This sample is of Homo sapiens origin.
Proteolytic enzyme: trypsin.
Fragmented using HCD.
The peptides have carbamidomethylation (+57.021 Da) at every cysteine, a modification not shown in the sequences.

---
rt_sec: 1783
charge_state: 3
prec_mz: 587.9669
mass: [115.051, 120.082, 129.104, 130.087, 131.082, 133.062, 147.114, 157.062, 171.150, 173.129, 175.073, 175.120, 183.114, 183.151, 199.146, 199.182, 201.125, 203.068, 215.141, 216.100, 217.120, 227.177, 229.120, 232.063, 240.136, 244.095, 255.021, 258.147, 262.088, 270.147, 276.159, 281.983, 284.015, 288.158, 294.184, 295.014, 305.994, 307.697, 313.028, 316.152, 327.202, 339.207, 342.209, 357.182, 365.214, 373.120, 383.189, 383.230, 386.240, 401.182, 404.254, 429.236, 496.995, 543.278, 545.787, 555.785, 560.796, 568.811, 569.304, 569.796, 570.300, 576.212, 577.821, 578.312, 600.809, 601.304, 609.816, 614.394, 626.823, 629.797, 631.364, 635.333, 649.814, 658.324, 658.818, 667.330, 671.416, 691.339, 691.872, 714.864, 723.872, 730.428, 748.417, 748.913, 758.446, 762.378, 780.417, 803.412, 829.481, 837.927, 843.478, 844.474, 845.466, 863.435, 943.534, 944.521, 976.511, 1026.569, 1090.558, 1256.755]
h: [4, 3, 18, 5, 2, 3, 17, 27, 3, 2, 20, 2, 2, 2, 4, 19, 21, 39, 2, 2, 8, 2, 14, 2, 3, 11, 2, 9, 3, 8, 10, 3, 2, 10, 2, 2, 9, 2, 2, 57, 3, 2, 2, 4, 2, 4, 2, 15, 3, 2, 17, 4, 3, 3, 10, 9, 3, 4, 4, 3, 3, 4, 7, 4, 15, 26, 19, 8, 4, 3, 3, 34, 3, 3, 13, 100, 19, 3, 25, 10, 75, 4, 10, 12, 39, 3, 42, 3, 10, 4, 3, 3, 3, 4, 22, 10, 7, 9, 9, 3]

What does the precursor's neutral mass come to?
1760.879 Da, from (m/z − 1.00728) × 3.

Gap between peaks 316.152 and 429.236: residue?
The residue matching the gap of 113.084 is leucine or isoleucine (L/I), residue mass 113.084.

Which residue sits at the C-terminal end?
The residue is lysine (K).

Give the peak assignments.
147.114 [y1 +K], 276.159 [y2 +E], 404.254 [y3 +K], 614.394 [y5 +PI], 307.697 [y5²⁺], 671.416 [y6 +G], 758.446 [y7 +S], 829.481 [y8 +A], 943.534 [y9 +N], 1090.558 [y10 +M(+15.99)], 545.787 [y10²⁺], 609.816 [y11²⁺ +Q], 667.330 [y12²⁺ +D], 723.872 [y13²⁺ +I], 780.417 [y14²⁺ +L], 837.927 [y15²⁺ +D], 203.068 [b2 +SD], 316.152 [b3 +L], 429.236 [b4 +I], 129.104 [y1-H2O], 130.087 [y1-NH3], 258.147 [y2-H2O], 386.240 [y3-H2O], 327.202 [y6-H2O²⁺], 1026.569 [y10-CH4SO], 577.821 [y11-CH4SO²⁺], 600.809 [y11-H2O²⁺], 601.304 [y11-NH3²⁺], 635.333 [y12-CH4SO²⁺], 658.324 [y12-H2O²⁺], 658.818 [y12-NH3²⁺], 691.872 [y13-CH4SO²⁺], 714.864 [y13-H2O²⁺], 748.417 [y14-CH4SO²⁺], 175.073 [a2], 288.158 [a3], 199.182 [internal-LI-CO], 201.125 [internal-DL-CO], 216.100 [internal-ASG], 227.177 [internal-LI], 229.120 [internal-DL], 244.095 [internal-DQ], 262.088 [internal-M(+15.99)N], 357.182 [internal-IDQ], 748.913 [y14-CH4SO²⁺ M+1]

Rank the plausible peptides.
  SDLIDQM(+15.99)NASGPIKEK 99%

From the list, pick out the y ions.
y1, y2, y3, y5, y6, y7, y8, y9, y10, y11, y12, y13, y14 and y15.

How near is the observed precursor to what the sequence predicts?
Theoretical m/z 587.9611; mass error +9.9 ppm.